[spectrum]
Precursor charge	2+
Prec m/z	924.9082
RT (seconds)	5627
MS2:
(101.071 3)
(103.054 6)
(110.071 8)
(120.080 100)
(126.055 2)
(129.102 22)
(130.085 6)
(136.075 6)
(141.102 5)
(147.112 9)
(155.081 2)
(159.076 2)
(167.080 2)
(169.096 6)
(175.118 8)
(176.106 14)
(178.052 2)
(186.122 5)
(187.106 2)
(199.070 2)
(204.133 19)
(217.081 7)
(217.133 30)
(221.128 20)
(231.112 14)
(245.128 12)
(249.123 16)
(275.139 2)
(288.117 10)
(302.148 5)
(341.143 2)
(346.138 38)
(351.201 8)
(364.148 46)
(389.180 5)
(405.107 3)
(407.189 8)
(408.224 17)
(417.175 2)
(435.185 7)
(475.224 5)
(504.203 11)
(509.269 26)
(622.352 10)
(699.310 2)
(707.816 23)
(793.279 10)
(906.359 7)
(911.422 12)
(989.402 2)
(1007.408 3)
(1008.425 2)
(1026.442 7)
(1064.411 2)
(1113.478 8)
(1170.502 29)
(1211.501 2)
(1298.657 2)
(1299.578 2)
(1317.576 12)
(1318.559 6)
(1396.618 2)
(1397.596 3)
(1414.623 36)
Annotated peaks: 147.112 = y(1) +K, 204.133 = y(2) +G, 351.201 = y(3) +F, 408.224 = y(4) +G, 509.269 = y(5) +T, 622.352 = y(6) +I, 911.422 = y(8) +C[Carbamidomethyl]E, 1026.442 = y(9) +D, 1113.478 = y(10) +S, 1170.502 = y(11) +G, 1317.576 = y(12) +F, 1414.623 = y(13) +P, 707.816 = y(13)^2, 249.123 = b(2) +FT, 364.148 = b(3) +D, 435.185 = b(4) +A, 129.102 = y(1)-H2O, 130.085 = y(1)-NH3, 186.122 = y(2)-H2O, 187.106 = y(2)-NH3, 1396.618 = y(13)-H2O, 1397.596 = y(13)-NH3, 231.112 = b(2)-H2O, 346.138 = b(3)-H2O, 417.175 = b(4)-H2O, 221.128 = a(2), 407.189 = a(4), 141.102 = int. AP-CO, 159.076 = int. TG, 169.096 = int. AP, 199.070 = int. TD-H2O, 217.081 = int. TD, 217.133 = int. PF-CO, 245.128 = int. PF, 288.117 = int. TDA, 302.148 = int. PFG, 389.180 = int. PFGS, 405.107 = int. DC[Carbamidomethyl]E, 504.203 = int. PFGSD, 120.080 = imm(F)
Proposed peptides:
1) FTDAPFGSDC[Carbamidomethyl]EITGFGK (prob. 0.99)
Chemical formula: C82H117N19O28S; Mass error: -1.0 ppm; Protein: Urokinase-type plasminogen activator (Plau, P06869); Location: 306-322; Order taken from the database: F1-T2, C10-E11

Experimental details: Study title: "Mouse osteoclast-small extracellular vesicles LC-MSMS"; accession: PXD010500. Material from Mus musculus was analysed. Experimental condition: strain: RAW264.7; material: small extracellular vesicles from maturing osteoclasts; treatment: RANKL 100 ng/mL and M-CSF 10 ng/mL; medium: alpha-MEM with 10% FBS; extract: 100,000 g pellet, tryptic digest. Protein cleavage by trypsin. Analysis was carried out on Q Exactive.